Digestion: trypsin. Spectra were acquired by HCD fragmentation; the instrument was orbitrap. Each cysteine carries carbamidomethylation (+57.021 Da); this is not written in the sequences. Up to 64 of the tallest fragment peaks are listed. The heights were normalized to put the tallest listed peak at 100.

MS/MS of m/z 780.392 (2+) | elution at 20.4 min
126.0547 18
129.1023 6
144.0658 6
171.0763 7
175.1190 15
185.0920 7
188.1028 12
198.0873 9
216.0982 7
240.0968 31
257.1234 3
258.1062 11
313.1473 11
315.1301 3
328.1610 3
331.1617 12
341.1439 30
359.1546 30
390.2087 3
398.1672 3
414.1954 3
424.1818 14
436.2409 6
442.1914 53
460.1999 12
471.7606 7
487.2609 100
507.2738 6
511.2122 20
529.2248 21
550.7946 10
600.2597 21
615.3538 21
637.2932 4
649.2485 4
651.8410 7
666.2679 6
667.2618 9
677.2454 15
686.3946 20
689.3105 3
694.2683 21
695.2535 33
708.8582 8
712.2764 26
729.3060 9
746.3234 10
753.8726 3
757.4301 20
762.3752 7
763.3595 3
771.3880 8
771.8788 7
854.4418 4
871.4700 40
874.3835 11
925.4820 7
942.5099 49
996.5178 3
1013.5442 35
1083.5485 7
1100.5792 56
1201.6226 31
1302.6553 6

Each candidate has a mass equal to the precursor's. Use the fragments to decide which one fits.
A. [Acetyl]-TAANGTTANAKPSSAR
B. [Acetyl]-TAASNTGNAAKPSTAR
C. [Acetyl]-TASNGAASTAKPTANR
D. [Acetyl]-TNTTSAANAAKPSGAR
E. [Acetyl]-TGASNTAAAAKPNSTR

Choice D ([Acetyl]-TNTTSAANAAKPSGAR). Match counts for b and y ions: 3 for A, 3 for B, 6 for C, 24 for D and 6 for E.

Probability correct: 0.99
Peak labels: b1 at 144.07, y1 at 175.12, internal PS at 185.09, internal NT-28 at 188.10, internal NT-18 at 198.09, internal NT at 216.10, b2-18 at 240.10, internal AAN at 257.12, b2 at 258.11, internal PSGA at 313.15, internal AANA at 328.16, a3 at 331.16, b3-18 at 341.14, b3 at 359.15, y4 at 390.21, y9^2 at 436.24, b4-18 at 442.19, b4 at 460.20, y10^2 at 471.76, y5 at 487.26, y11^2 at 507.27, b5-18 at 529.22, y12^2 at 550.79, b6-18 at 600.26, y6 at 615.35, y14^2 at 651.84, y7 at 686.39, b7 at 689.31, y15^2 at 708.86, y8 at 757.43, parent-18^2 at 771.39, parent-17^2 at 771.88, y9-17 at 854.44, y9 at 871.47, b9 at 874.38, y10-17 at 925.48, y10 at 942.51, y11-17 at 996.52, y11 at 1013.54, y12-17 at 1083.55, y12 at 1100.58, y13 at 1201.62, y14 at 1302.66